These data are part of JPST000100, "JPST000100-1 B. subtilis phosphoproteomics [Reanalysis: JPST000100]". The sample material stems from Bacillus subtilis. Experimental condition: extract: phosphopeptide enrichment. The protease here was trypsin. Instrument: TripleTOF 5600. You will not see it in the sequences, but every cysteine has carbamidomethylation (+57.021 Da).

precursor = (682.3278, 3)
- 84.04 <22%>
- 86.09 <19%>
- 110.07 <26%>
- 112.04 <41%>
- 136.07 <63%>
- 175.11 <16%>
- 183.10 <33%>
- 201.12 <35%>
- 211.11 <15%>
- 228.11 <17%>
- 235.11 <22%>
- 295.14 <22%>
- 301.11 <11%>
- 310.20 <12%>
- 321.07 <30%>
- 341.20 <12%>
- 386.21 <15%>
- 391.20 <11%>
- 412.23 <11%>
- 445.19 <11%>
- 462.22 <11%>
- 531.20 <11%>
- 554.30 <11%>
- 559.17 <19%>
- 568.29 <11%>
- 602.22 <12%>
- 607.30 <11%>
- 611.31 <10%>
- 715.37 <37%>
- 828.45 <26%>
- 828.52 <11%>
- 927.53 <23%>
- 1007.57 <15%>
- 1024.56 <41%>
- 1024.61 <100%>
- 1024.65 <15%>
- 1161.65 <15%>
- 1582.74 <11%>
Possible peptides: {"EVYACCTHPVLSGPAVER": "90%"}
Mods: only the fixed ones
Chemical formula: C87H137N25O28S2
Error: +5.3 ppm
Share of listed intensity explained: 32%
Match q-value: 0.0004
Protein: Ribose-phosphate pyrophosphokinase (prs, P14193)
Residues: 247-264
Measured neutral mass: 2043.962 Da
Explained peaks:
- 84.04 <22%> ?
- 86.09 <19%> ?
- 110.07 <26%> ?
- 112.04 <41%> ?
- 136.07 <63%> imm. Y
- 175.11 <16%> ?
- 183.10 <33%> ?
- 201.12 <35%> ?
- 211.11 <15%> b2-H2O
- 228.11 <17%> ?
- 235.11 <22%> ?
- 295.14 <22%> ?
- 301.11 <11%> ?
- 310.20 <12%> ?
- 321.07 <30%> ?
- 341.20 <12%> ?
- 386.21 <15%> ?
- 391.20 <11%> ?
- 412.23 <11%> ?
- 445.19 <11%> ?
- 462.22 <11%> ?
- 531.20 <11%> ?
- 554.30 <11%> y5-NH3
- 559.17 <19%> int(CCTH)
- 568.29 <11%> ?
- 602.22 <12%> ?
- 607.30 <11%> ?
- 611.31 <10%> y6-NH3
- 715.37 <37%> y7
- 828.45 <26%> y8
- 828.52 <11%> ?
- 927.53 <23%> y9
- 1007.57 <15%> ?
- 1024.56 <41%> y10
- 1024.61 <100%> ?
- 1024.65 <15%> ?
- 1161.65 <15%> y11
- 1582.74 <11%> y14